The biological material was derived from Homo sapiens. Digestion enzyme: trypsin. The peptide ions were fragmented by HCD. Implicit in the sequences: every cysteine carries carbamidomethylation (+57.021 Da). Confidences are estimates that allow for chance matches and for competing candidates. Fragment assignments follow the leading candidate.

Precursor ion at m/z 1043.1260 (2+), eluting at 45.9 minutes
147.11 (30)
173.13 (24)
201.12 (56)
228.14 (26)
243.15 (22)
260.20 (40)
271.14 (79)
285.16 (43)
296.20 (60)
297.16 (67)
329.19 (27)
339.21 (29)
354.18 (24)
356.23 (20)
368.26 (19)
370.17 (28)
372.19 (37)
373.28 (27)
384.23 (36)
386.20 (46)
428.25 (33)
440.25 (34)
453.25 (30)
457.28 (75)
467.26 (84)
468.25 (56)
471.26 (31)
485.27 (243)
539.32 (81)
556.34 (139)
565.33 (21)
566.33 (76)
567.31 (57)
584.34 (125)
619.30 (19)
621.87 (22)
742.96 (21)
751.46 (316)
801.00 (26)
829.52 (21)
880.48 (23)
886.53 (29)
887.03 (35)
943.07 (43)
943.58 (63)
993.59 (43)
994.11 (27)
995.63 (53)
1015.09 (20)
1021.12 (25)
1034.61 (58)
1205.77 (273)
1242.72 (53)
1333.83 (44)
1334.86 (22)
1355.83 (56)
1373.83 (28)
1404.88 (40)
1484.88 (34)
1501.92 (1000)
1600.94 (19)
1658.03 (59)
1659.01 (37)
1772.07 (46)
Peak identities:
| m/z | ion |
|---|---|
| 1501.92 | y(14) |
| 751.46 | y(14) 2+ |
| 1205.77 | y(11) |
| 485.27 | b(5) |
| 556.34 | a(6) |
| 584.34 | b(6) |
| 467.26 | b(5)-H2O |
| 271.14 | internal-NGV |
| 566.33 | b(6)-H2O |
| 457.28 | a(5) |
| 297.16 | internal-PAQ |
| 943.58 | y(18) 2+ isotope |
| 296.20 | b(3)-H2O |
| 1658.03 | y(16) |
| 1034.61 | p-NH3 2+ |
| 567.31 | b(6)-NH3 |
| 468.25 | b(5)-NH3 |
| 201.12 | b(2) |
| 995.63 | y(9) |
| 386.20 | internal-TLNG |
| 1772.07 | y(17) |
| 1333.83 | y(12) |
| 943.07 | y(18) 2+ |
| 993.59 | y(19) 2+ |
| 285.16 | internal-LNG |
| 1404.88 | y(13) |
| 260.20 | y(2) |
| 384.23 | internal-LNGV |
| 887.03 | y(17) 2+ isotope |
| 1484.88 | y(14)-NH3 |
| 428.25 | b(4) |
| 147.11 | y(1) |
| 886.53 | y(17) 2+ |
| 373.28 | y(3) |
| 329.19 | internal-TLN |
| 801.00 | y(15) 2+ |
| 880.48 | b(9) |
| 742.96 | y(14)-NH3 2+ |
| 829.52 | y(16) 2+ |
Sequence: VTLNGVPAQPLGPRAQLLLK
Confidence in the match: very strong, 99%
Formula: C95H165N27O25
Precursor error: -4.6 ppm
Share of listed intensity explained: 83%
Cleavages seen: 13 of 19
Taxon: Homo sapiens
Observed mass: 2084.237 Da
Order taken from the database: P10-L11, G12-L17